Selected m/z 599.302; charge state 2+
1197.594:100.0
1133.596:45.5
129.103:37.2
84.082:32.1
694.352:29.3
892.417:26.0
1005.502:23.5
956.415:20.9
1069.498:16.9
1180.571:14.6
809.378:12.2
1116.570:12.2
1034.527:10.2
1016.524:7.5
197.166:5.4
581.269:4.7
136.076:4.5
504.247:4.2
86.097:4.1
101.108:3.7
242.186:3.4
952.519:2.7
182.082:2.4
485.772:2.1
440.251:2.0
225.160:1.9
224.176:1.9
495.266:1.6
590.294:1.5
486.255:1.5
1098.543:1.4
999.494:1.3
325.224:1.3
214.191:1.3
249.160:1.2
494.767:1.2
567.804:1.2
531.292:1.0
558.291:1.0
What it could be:
1. KLM(+15.99)DLRNEY: 0.99
Chemical formula: C51H84N14O17S; Share of listed intensity explained: 69%; Cleavages seen: 6 of 8; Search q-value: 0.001; Order not fixed by the main ion series: R6-E8
Peak identities:
parent	1197.594
imm(K-17)	84.082
y5	694.352
y7-64	892.417
y8-64	1005.502
y7	956.415
y8	1069.498
y6	809.378
b8	1016.524
y4	581.269
imm(Y)	136.076
b4	504.247
imm(L/I)	86.097
a1	101.108
b2	242.186
b8-64	952.519
y1	182.082
b4-64	440.251
b2-17	225.160
b2-18	224.176
parent-18^2+	590.294
b8-17	999.494
b3-64	325.224
a2	214.191

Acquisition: The biological material was derived from Homo sapiens. Experimental condition: extract: MHC class I immunoprecipitated peptides. Peptides analyzed as is, no protease digest. Tandem mass spectra were obtained on orbitrap.